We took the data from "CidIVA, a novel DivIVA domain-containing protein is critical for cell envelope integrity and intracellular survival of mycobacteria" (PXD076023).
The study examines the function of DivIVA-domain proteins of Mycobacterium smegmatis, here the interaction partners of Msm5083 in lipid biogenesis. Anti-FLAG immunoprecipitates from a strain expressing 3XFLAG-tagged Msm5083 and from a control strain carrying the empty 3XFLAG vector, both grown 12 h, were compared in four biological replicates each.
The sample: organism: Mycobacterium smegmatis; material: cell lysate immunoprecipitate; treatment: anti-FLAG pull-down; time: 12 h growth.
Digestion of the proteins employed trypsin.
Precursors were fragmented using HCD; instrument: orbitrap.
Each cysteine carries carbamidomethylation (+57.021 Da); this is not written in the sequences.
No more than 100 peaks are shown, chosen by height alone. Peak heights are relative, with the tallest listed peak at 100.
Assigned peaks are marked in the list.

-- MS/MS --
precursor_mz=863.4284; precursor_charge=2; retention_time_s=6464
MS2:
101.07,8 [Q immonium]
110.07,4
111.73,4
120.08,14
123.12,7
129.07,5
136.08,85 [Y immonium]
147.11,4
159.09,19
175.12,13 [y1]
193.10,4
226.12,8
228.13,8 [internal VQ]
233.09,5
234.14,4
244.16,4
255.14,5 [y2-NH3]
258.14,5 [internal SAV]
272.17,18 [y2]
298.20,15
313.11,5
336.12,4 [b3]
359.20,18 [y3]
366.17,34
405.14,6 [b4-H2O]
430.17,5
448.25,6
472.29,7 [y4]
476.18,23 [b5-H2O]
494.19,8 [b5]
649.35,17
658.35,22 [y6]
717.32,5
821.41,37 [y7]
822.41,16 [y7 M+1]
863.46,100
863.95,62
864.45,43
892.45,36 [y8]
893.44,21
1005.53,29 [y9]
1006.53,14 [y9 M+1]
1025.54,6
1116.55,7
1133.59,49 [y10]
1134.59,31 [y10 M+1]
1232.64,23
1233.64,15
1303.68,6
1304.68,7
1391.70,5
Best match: DGYSAVQLAYGEISPR (confidence 99%)
Modifications: none
Calculated monoisotopic mass: 1724.8370 Da
Share of listed intensity explained: 49%
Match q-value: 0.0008